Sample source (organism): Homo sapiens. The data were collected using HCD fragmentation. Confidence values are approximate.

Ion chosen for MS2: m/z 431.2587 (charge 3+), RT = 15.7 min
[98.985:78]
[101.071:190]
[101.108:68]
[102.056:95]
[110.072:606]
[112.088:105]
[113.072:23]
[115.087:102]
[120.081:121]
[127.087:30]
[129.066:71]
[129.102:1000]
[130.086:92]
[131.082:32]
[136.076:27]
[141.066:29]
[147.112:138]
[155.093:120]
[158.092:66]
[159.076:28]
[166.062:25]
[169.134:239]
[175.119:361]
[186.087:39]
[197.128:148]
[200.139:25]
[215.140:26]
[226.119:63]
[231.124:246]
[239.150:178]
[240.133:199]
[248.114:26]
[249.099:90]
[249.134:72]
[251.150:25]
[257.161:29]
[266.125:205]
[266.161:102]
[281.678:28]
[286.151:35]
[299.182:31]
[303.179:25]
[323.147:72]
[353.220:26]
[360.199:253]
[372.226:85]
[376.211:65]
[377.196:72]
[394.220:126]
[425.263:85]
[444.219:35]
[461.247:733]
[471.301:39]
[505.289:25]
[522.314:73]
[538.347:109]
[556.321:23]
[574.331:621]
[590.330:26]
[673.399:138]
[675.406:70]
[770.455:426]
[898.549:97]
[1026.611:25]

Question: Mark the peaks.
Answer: {"175.119": "y(1) +R", "303.179": "y(2) +Q", "360.199": "y(3) +G", "461.247": "y(4) +T", "231.124": "y(4)^2", "574.331": "y(5) +L", "673.399": "y(6) +V", "770.455": "y(7) +P", "898.549": "y(8) +K", "1026.611": "y(9) +Q", "266.161": "b(2) +KH", "394.220": "b(3) +Q", "522.314": "b(4) +K", "158.092": "y(1)-NH3", "286.151": "y(2)-NH3", "444.219": "y(4)-NH3", "556.321": "y(5)-H2O", "249.134": "b(2)-NH3", "376.211": "b(3)-H2O", "377.196": "b(3)-NH3", "505.289": "b(4)-NH3", "101.108": "a(1)", "131.082": "internal TG-CO", "141.066": "internal TG-H2O", "159.076": "internal TG", "169.134": "internal PV-CO", "186.087": "internal GQ", "197.128": "internal PV", "215.140": "internal LT", "257.161": "internal QK", "266.125": "internal HQ", "101.071": "imm Q", "110.072": "imm H", "112.088": "imm R-NH3"}

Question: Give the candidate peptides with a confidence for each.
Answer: KHQKPVLTGQR (confidence 99%)